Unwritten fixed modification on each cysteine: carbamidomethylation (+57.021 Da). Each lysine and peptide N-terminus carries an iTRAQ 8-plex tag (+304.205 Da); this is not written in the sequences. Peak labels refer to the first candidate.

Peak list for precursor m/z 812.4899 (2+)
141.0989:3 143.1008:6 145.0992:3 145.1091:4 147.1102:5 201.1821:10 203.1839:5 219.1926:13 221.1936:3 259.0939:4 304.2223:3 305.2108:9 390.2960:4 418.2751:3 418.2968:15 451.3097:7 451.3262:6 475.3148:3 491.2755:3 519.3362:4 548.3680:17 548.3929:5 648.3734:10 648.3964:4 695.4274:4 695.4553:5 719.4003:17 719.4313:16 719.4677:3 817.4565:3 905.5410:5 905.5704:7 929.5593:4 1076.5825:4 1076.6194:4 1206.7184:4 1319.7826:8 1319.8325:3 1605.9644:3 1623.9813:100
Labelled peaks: 451.3262 y1 | 548.3680 y2 | 695.4274 y3 | 905.5704 y5 | 1206.7184 y8 | 418.2968 b1 | 519.3362 b2 | 648.3964 b3 | 719.4313 b4 | 929.5593 b6 | 1076.6194 b7 | 390.2960 a1 | 1623.9813 precursor | 305.2108 tag ion
Match: LTEAPIFPK (near certain)
Modifications: only the fixed ones
Elemental formula: C63[13C]14H126N16[15N]2O19
Calculated mass: 1622.9857 Da
Error: -12.6 ppm
Share of listed intensity explained: 59%
Bond coverage: 7 of 8

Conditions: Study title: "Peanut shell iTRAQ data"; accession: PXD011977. organism=Arachis hypogaea. Sample details: run type: fraction series; material: shell; extract: high-pH reversed-phase peptide fraction; itraq channels: mixed treatment conditions. Proteins were digested with trypsin. Instrument of acquisition: TripleTOF 5600.